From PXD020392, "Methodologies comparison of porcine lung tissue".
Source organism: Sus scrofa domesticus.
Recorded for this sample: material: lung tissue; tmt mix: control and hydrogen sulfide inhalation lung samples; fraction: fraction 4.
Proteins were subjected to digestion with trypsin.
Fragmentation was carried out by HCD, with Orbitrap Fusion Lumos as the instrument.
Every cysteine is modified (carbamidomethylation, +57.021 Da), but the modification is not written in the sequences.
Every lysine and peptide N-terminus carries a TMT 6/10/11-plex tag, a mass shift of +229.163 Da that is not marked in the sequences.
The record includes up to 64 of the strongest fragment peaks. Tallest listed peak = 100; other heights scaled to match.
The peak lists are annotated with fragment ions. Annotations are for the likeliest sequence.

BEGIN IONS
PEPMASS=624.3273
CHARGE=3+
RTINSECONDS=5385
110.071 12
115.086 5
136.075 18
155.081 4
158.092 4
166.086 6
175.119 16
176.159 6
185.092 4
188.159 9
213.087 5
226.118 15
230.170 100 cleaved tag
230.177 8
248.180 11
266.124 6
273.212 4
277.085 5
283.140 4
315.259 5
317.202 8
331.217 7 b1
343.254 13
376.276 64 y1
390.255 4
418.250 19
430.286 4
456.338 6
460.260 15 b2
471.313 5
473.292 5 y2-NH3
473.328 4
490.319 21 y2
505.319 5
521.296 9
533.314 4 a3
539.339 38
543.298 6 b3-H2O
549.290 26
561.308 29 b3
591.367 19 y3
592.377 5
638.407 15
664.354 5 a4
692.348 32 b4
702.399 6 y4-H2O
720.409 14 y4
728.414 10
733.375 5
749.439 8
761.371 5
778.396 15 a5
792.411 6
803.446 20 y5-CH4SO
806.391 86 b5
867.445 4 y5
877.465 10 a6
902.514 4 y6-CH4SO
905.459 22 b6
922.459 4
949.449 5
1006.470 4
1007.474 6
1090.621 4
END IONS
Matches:
  TETMNVVM(+15.99)ETNK (confidence 99%)
Modified residues: oxidation on M8; Formula: C72[13C]8H137N17[15N]2O27S2; Theoretical neutral mass: 1869.9582 Da; Backbone bonds with an ion: 11 of 11; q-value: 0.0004; Neutral mass: 1869.960 Da; Order not fixed by the main ion series: none
Likely co-fragmented peptide: STMPSSEGPQVYK (3+), giving b2 418.250, y2 539.339, b3 549.290, y3 638.407, b5 733.375, b7 949.449, b8 1006.470